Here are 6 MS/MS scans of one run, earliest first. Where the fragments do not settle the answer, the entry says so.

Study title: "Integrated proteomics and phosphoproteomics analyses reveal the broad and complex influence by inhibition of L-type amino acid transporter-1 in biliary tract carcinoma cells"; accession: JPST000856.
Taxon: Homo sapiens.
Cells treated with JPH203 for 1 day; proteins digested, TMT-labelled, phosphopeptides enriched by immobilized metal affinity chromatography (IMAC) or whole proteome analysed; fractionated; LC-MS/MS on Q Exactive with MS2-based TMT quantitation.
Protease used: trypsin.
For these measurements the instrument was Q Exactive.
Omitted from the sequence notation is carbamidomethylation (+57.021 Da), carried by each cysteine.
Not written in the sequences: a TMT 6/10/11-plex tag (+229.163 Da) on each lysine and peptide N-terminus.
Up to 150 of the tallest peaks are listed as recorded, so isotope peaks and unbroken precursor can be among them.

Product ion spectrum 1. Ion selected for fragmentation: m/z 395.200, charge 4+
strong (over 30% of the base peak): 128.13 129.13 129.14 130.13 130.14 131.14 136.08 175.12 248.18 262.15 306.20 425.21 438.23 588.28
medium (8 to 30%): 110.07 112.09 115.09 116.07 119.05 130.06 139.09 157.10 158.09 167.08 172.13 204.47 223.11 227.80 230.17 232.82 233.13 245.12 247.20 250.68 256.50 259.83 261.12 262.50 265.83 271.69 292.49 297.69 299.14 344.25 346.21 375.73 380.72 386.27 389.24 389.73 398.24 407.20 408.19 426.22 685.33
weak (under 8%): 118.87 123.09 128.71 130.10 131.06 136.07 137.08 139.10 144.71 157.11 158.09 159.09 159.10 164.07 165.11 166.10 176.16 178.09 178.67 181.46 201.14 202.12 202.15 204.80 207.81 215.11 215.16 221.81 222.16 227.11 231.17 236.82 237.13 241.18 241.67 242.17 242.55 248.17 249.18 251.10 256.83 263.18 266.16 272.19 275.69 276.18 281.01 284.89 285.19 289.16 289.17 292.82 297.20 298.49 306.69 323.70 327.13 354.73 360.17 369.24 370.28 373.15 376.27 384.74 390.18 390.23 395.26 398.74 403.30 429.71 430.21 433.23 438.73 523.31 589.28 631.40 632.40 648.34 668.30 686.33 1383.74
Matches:
#1 RRS(ph)PSPYYSR (prob. 98%)
Chemical formula: C63[13C]4H106N20[15N]O21P | Share of listed intensity explained: 59% | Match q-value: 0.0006
Ions assigned: 175.12 is y1, 262.15 is y2, 425.21 is y3, 588.28 is y4, 685.33 is y5, 386.27 is b1, 271.69 is b2²⁺, 181.46 is b2³⁺, 237.13 is b3³⁺, 298.49 is b5³⁺, 157.11 is y1-H2O, 158.09 is y1-NH3, 245.12 is y2-NH3, 407.20 is y3-H2O, 408.19 is y3-NH3, 668.30 is y5-NH3, 263.18 is b2-NH3²⁺, 306.20 is b3-H3PO4²⁺, 354.73 is b4-H3PO4²⁺, 398.24 is b5-H3PO4²⁺, 438.23 is b5-H2O²⁺, 223.11 is internal YS-CO, 233.13 is internal PY-CO, 251.10 is internal YS, 261.12 is internal PY, 299.14 is internal YY-CO, 327.13 is internal YY, 112.09 is imm R-NH3, 136.08 is imm Y, 230.17 is cleaved tag, 128.13 is tag reporter, 129.13 is tag reporter, 129.14 is tag reporter, 130.13 is tag reporter, 130.14 is tag reporter, 131.14 is tag reporter, 137.08 is imm Y M+1, 159.10 is y1-NH3 M+1, 231.17 is cleaved tag M+1, 272.19 is b2²⁺ M+1, 398.74 is b5-H3PO4²⁺ M+1, 426.22 is y3 M+1, 438.73 is b5-H2O²⁺ M+1, 589.28 is y4 M+1, 686.33 is y5 M+1

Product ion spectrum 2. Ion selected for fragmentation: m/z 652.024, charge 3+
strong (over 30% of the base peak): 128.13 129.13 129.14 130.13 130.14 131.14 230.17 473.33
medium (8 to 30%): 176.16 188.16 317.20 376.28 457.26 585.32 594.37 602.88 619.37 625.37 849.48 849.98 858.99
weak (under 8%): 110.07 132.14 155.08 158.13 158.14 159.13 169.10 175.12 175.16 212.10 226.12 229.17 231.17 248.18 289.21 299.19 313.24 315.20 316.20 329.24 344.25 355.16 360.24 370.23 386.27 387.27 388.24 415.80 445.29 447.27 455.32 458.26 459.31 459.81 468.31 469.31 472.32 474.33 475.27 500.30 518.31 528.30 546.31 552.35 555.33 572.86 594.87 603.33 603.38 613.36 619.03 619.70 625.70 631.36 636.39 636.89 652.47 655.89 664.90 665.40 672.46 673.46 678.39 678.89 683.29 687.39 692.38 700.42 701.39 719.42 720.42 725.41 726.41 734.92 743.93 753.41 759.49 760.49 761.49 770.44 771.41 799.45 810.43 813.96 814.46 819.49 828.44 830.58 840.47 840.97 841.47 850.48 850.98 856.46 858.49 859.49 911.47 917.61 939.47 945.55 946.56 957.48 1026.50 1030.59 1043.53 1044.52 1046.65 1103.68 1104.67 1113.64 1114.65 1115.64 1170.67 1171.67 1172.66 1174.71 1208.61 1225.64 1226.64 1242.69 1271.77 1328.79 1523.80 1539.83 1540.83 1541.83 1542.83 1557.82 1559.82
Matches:
#1 SAS(ph)AGPAGESKPK (prob. 99%)
Chemical formula: C73[13C]12H144N18[15N]3O28P | Share of listed intensity explained: 71% | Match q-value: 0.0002 | Protein: E3 ubiquitin-protein ligase RNF10 (RNF10, Q8N5U6) | Location: 39-51 | Species: Homo sapiens
Ions assigned: 376.28 is y1, 473.33 is y2, 830.58 is y3, 415.80 is y3²⁺, 917.61 is y4, 459.31 is y4²⁺, 1103.68 is y6, 552.35 is y6²⁺, 1174.71 is y7, 1271.77 is y8, 636.39 is y8²⁺, 1328.79 is y9, 664.90 is y9²⁺, 700.42 is y10²⁺, 317.20 is b1, 388.24 is b2, 683.29 is b5, 455.32 is y2-H2O, 655.89 is y9-H2O²⁺, 734.92 is y11-H3PO4²⁺, 370.23 is b2-H2O, 457.26 is b3-H3PO4, 528.30 is b4-H3PO4, 585.32 is b5-H3PO4, 753.41 is b7-H3PO4, 810.43 is b8-H3PO4, 939.47 is b9-H3PO4, 1026.50 is b10-H3PO4, 692.38 is b11-H3PO4²⁺, 289.21 is a1, 360.24 is a2, 619.37 is precursor-H3PO4³⁺, 226.12 is internal AGP, 355.16 is internal PAGE, 631.36 is internal GESK, 799.45 is internal PAGESK, 230.17 is cleaved tag, 128.13 is tag reporter, 129.13 is tag reporter, 129.14 is tag reporter, 130.13 is tag reporter, 130.14 is tag reporter, 131.14 is tag reporter, 132.14 is tag reporter M+1, 231.17 is cleaved tag M+1, 458.26 is b3-H3PO4 M+1, 459.81 is y4²⁺ M+1, 474.33 is y2 M+1, 619.70 is precursor-H3PO4³⁺ M+1, 636.89 is y8²⁺ M+1, 665.40 is y9²⁺ M+1

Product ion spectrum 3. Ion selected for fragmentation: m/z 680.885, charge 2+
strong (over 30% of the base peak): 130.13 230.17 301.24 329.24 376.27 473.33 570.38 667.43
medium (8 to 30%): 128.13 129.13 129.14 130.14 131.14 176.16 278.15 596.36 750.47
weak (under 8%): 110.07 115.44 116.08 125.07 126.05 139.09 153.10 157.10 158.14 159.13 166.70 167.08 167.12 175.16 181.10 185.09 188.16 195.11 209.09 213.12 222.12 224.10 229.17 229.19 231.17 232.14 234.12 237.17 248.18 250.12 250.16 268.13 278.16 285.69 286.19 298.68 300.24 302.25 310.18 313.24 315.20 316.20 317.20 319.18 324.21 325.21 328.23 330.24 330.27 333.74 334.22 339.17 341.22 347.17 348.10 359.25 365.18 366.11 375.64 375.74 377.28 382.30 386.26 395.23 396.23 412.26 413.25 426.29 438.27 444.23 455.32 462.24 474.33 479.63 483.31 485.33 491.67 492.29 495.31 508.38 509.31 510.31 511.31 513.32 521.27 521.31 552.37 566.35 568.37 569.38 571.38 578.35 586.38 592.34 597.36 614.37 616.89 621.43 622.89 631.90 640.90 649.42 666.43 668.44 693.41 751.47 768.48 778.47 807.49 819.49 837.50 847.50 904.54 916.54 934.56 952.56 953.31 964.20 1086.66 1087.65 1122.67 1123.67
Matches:
#1 VPST(ph)PPPK (prob. 98%)
Chemical formula: C54[13C]8H104N11[15N]2O18P | Share of listed intensity explained: 80% | Protein: Splicing factor, arginine/serine-rich 19 (SCAF1, Q9H7N4) | Location: 973-980 | Species: Homo sapiens
Ions assigned: 376.27 is y1, 473.33 is y2, 570.38 is y3, 667.43 is y4, 334.22 is y4²⁺, 329.24 is b1, 426.29 is b2, 513.32 is b3, 359.25 is y1-NH3, 455.32 is y2-H2O, 552.37 is y3-H2O, 649.42 is y4-H2O, 750.47 is y5-H3PO4, 375.74 is y5-H3PO4²⁺, 837.50 is y6-H3PO4, 934.56 is y7-H3PO4, 495.31 is b3-H2O, 596.36 is b4-H3PO4, 693.41 is b5-H3PO4, 301.24 is a1, 485.33 is a3, 631.90 is precursor-H3PO4²⁺, 157.10 is internal PS-CO, 167.08 is internal PS-H2O, 167.12 is internal PP-CO, 185.09 is internal PS, 195.11 is internal PP, 348.10 is internal PST(ph)-H2O, 366.11 is internal PST(ph), 230.17 is cleaved tag, 128.13 is tag reporter, 129.13 is tag reporter, 129.14 is tag reporter, 130.13 is tag reporter, 130.14 is tag reporter, 131.14 is tag reporter, 231.17 is cleaved tag M+1, 302.25 is a1 M+1, 330.24 is b1 M+1, 377.28 is y1 M+1, 474.33 is y2 M+1, 571.38 is y3 M+1, 597.36 is b4-H3PO4 M+1, 668.44 is y4 M+1, 751.47 is y5-H3PO4 M+1

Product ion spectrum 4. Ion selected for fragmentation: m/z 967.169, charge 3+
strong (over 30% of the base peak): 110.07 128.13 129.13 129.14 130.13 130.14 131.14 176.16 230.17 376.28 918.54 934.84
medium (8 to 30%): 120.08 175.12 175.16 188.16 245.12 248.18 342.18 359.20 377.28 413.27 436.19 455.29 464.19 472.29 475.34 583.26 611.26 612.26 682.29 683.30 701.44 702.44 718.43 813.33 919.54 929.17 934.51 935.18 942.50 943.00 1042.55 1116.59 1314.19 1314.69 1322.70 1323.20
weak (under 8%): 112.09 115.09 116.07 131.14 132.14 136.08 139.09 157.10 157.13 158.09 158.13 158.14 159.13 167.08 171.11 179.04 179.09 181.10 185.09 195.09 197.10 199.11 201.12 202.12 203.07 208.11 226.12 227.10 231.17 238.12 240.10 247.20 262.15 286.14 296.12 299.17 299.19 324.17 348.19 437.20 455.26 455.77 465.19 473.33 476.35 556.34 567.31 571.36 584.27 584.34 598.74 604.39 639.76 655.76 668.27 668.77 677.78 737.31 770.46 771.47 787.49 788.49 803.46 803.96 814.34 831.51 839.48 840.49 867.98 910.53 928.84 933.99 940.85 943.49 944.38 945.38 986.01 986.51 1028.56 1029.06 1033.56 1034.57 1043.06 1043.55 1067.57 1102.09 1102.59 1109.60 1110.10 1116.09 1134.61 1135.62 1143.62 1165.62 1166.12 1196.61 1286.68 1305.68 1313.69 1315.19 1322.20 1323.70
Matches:
#1 S(ph)REPTGVEENKTDSLFVLPSR (prob. 95%)
Chemical formula: C117[13C]8H206N31[15N]2O43P | Share of listed intensity explained: 59% | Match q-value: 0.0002 | Protein: E3 ubiquitin-protein ligase RBBP6 (RBBP6, Q7Z6E9) | Location: 960-980 | Species: Homo sapiens
Ions assigned: 175.12 is y1, 262.15 is y2, 359.20 is y3, 472.29 is y4, 571.36 is y5, 718.43 is y6, 831.51 is y7, 918.54 is y8, 1033.56 is y9, 1134.61 is y10, 803.46 is y12²⁺, 867.98 is y13²⁺, 1109.60 is y18²⁺, 158.09 is y1-NH3, 245.12 is y2-NH3, 342.18 is y3-NH3, 455.26 is y4-NH3, 455.29 is b2-H3PO4, 584.34 is b3-H3PO4, 1067.57 is b8-H3PO4, 1196.61 is b9-H3PO4, 942.50 is b13-H3PO4²⁺, 986.01 is b14-H3PO4²⁺, 1042.55 is b15-H3PO4²⁺, 1116.09 is b16-H3PO4²⁺, 1165.62 is b17-H3PO4²⁺, 934.51 is precursor-H3PO4³⁺, 286.14 is internal GVE, 348.19 is internal SLF, 112.09 is imm R-NH3, 120.08 is imm F, 230.17 is cleaved tag, 128.13 is tag reporter, 129.13 is tag reporter, 129.14 is tag reporter, 130.13 is tag reporter, 130.14 is tag reporter, 131.14 is tag reporter, 131.14 is tag reporter, 132.14 is tag reporter M+1, 231.17 is cleaved tag M+1, 803.96 is y12²⁺ M+1, 919.54 is y8 M+1, 934.84 is precursor-H3PO4³⁺ M+1, 935.18 is precursor-H3PO4³⁺ M+2, 943.00 is b13-H3PO4²⁺ M+1, 943.49 is b13-H3PO4²⁺ M+2, 986.51 is b14-H3PO4²⁺ M+1, 1034.57 is y9 M+1, 1043.06 is b15-H3PO4²⁺ M+1, 1043.55 is b15-H3PO4²⁺ M+2, 1110.10 is y18²⁺ M+1, 1116.59 is b16-H3PO4²⁺ M+1, 1135.62 is y10 M+1, 1166.12 is b17-H3PO4²⁺ M+1

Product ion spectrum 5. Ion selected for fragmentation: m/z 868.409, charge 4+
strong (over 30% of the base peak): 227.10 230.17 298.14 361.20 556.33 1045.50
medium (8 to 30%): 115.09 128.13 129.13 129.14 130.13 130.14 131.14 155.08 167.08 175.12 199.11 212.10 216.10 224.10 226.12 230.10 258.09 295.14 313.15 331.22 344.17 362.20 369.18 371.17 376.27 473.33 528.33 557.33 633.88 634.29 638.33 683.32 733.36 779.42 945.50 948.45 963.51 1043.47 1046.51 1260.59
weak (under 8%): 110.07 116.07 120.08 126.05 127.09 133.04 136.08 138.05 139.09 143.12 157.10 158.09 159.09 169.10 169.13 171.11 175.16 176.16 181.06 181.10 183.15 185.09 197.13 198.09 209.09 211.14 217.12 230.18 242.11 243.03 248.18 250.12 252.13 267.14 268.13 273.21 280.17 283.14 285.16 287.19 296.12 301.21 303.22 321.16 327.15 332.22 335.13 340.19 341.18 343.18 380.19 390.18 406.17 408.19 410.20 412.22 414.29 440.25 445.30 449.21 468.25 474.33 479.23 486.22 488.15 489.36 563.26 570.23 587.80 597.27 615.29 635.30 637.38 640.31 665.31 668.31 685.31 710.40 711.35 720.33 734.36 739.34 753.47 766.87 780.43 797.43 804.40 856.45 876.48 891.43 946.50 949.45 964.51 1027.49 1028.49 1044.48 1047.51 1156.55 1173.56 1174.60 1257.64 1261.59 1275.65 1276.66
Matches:
#1 TPQPGSPS(ph)PNTPCLPEAAVSQPGSAVASDWR (prob. 75%)
#2 TPQPGS(ph)PSPNTPCLPEAAVSQPGSAVASDWR (prob. 25%)
Protein: Telomere length regulation protein TEL2 homolog (TELO2, Q9Y4R8) | Location: 632-662 | Species: Homo sapiens
Ions assigned for the first candidate: 175.12 is y1, 361.20 is y2, 563.26 is y4, 634.29 is y5, 733.36 is y6, 804.40 is y7, 891.43 is y8, 948.45 is y9, 1045.50 is y10, 1173.56 is y11, 1260.59 is y12, 331.22 is b1, 556.33 is b3, 710.40 is b5, 797.43 is b6, 158.09 is y1-NH3, 344.17 is y2-NH3, 1027.49 is y10-H2O, 1156.55 is y11-NH3, 779.42 is b6-H2O, 876.48 is b7-H2O, 963.51 is b8-H3PO4, 1043.47 is b8-H2O, 1174.60 is b10-H3PO4, 1275.65 is b11-H3PO4, 303.22 is a1, 528.33 is a3, 127.09 is internal PG-CO, 143.12 is internal AV-CO, 155.08 is internal PG, 157.10 is internal SP-CO, 167.08 is internal SP-H2O, 171.11 is internal AV, 181.10 is internal TP-H2O, 183.15 is internal LP-CO, 185.09 is internal SP, 198.09 is internal NT-H2O, 199.11 is internal TP, 209.09 is internal PE-H2O, 211.14 is internal LP, 212.10 is internal PN, 216.10 is internal NT, 224.10 is internal PGS-H2O, 226.12 is internal PQ, 227.10 is internal PE, 230.10 is internal PC-CO, 242.11 is internal PGS, 258.09 is internal PC, 283.14 is internal QPG, 295.14 is internal PNT-H2O, 298.14 is internal PEA, 313.15 is internal PNT, 340.19 is internal LPE, 369.18 is internal PEAA, 371.17 is internal PCL, 380.19 is internal PQPG, 410.20 is internal PNTP, 412.22 is internal VSQP, 468.25 is internal PEAAV, 570.23 is internal PNTPC, 597.27 is internal PCLPE, 668.31 is internal PCLPEA, 683.32 is internal PNTPCL, 133.04 is imm C(cam), 159.09 is imm W, 230.17 is cleaved tag, 128.13 is tag reporter, 129.13 is tag reporter, 129.14 is tag reporter, 130.13 is tag reporter, 130.14 is tag reporter, 131.14 is tag reporter, 332.22 is b1 M+1, 362.20 is y2 M+1, 557.33 is b3 M+1, 635.30 is y5 M+1, 734.36 is y6 M+1, 780.43 is b6-H2O M+1, 949.45 is y9 M+1, 964.51 is b8-H3PO4 M+1, 1028.49 is y10-H2O M+1, 1044.48 is b8-H2O M+1, 1046.51 is y10 M+1, 1047.51 is y10 M+2, 1261.59 is y12 M+1, 1276.66 is b11-H3PO4 M+1

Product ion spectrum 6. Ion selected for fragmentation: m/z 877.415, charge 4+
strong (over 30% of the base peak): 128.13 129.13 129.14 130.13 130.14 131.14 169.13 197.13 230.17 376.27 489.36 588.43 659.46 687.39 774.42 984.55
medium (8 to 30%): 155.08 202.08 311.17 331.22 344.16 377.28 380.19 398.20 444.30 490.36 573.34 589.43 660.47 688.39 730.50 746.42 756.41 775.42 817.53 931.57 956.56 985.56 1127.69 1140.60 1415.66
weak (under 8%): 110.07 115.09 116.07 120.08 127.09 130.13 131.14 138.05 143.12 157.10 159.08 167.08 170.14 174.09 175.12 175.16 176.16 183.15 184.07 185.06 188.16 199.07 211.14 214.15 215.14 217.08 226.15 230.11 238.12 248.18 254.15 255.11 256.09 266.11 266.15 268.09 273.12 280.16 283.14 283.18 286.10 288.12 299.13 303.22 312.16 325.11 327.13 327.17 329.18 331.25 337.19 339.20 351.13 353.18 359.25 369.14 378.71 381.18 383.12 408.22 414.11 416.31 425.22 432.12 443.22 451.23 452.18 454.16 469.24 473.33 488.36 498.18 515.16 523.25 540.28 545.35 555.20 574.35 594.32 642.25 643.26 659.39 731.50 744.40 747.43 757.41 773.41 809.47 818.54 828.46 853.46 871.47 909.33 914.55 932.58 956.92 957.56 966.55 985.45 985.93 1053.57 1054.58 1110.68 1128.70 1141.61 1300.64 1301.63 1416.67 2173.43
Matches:
#1 TLENSPIS(ph)SCDTS(ph)DTEGPVPVNSAAVLK (prob. 30%)
#2 TLENSPIS(ph)SCDTSDT(ph)EGPVPVNSAAVLK (prob. 20%)
#3 TLENSPIS(ph)SCDT(ph)SDTEGPVPVNSAAVLK (prob. 20%)
#4 TLENSPISS(ph)CDTS(ph)DTEGPVPVNSAAVLK (prob. 10%)
#5 something unlisted (prob. 20%)
Ions assigned for the first candidate: 376.27 is y1, 489.36 is y2, 588.43 is y3, 659.46 is y4, 730.50 is y5, 817.53 is y6, 931.57 is y7, 1127.69 is y9, 331.22 is b1, 444.30 is b2, 573.34 is b3, 687.39 is b4, 774.42 is b5, 871.47 is b6, 984.55 is b7, 359.25 is y1-NH3, 914.55 is y7-NH3, 756.41 is b5-H2O, 853.46 is b6-H2O, 966.55 is b7-H2O, 1053.57 is b8-H3PO4, 1140.60 is b9-H3PO4, 1300.64 is b10-H3PO4, 1415.66 is b11-H3PO4, 303.22 is a1, 416.31 is a2, 545.35 is a3, 659.39 is a4, 746.42 is a5, 956.56 is a7, 127.09 is internal GP-CO, 155.08 is internal GP, 159.08 is internal SA, 169.13 is internal PV-CO, 174.09 is internal NS-CO, 183.15 is internal PI-CO, 184.07 is internal NS-H2O, 197.13 is internal PV, 199.07 is internal DT-H2O, 202.08 is internal NS, 211.14 is internal PI, 217.08 is internal DT, 230.11 is internal SAA, 254.15 is internal GPV, 255.11 is internal NSA-H2O, 273.12 is internal NSA, 288.12 is internal TEG, 299.13 is internal NSP, 311.17 is internal PVN, 329.18 is internal SAAV, 344.16 is internal NSAA, 398.20 is internal PVNS, 469.24 is internal PVNSA, 540.28 is internal PVNSAA, 594.32 is internal PVPVNS, 230.17 is cleaved tag, 128.13 is tag reporter, 129.13 is tag reporter, 129.14 is tag reporter, 130.13 is tag reporter, 130.13 is tag reporter, 130.14 is tag reporter, 131.14 is tag reporter, 131.14 is tag reporter, 170.14 is internal PV-CO M+1, 377.28 is y1 M+1, 490.36 is y2 M+1, 574.35 is b3 M+1, 589.43 is y3 M+1, 660.47 is y4 M+1, 688.39 is b4 M+1, 731.50 is y5 M+1, 747.43 is a5 M+1, 757.41 is b5-H2O M+1, 775.42 is b5 M+1, 818.54 is y6 M+1, 932.58 is y7 M+1, 957.56 is a7 M+1, 985.56 is b7 M+1, 1054.58 is b8-H3PO4 M+1, 1128.70 is y9 M+1, 1141.61 is b9-H3PO4 M+1, 1301.63 is b10-H3PO4 M+1, 1416.67 is b11-H3PO4 M+1